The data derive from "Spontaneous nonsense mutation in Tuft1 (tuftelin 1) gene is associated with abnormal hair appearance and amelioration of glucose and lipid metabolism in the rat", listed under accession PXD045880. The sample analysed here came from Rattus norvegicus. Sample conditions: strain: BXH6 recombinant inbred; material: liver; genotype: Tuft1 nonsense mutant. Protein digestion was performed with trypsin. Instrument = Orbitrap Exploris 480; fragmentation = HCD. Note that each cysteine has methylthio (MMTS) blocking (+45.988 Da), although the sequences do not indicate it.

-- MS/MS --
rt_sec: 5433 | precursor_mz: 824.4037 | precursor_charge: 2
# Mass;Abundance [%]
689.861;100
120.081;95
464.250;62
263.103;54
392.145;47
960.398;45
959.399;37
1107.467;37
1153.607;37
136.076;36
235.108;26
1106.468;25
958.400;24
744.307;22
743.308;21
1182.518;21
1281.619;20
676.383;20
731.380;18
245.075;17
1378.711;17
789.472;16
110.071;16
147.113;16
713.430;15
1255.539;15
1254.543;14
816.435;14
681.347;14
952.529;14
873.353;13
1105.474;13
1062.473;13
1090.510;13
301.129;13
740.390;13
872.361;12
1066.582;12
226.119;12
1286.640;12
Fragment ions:
713.430 y7+
Peptide call: NDSPCGTTIGPILASR, probability 60%; PRPRPDPCPSPEPR with an M+1 precursor, probability 5%
The fragments do not clearly separate these candidates.
Precursor neutral mass: 1646.793 Da